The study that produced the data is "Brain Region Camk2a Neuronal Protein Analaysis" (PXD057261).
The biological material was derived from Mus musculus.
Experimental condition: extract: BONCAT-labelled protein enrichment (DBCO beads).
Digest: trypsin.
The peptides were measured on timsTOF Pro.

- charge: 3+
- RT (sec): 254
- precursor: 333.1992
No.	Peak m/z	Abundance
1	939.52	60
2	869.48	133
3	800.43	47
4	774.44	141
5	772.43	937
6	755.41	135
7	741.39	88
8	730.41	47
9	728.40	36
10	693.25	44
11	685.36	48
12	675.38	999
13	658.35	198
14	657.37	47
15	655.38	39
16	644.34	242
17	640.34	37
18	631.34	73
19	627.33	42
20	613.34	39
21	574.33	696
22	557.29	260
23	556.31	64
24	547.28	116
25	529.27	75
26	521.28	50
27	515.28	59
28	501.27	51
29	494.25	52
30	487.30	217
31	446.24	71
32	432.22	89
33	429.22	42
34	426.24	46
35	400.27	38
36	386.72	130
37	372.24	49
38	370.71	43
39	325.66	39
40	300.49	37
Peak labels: 400.27: y3 +RPK; 487.30: y4 +S; 574.33: y5 +S; 675.38: y6 +T; 772.43: y7 +P; 386.72: y7++; 869.48: y8 +P; 426.24: b8++; 556.31: y5-H2O; 657.37: y6-H2O; 658.35: y6-NH3; 755.41: y7-NH3; 494.25: b5-NH3; 432.22: internal TSSR; 529.27: internal PTSSR
Peptide call: KPPTSSRPK
ID confidence: firm
Modified residues: none | Chemical formula: C43H76N14O13 | Theoretical neutral mass: 996.5716 Da | Precursor error: +4.1 ppm | Matched intensity: 68% | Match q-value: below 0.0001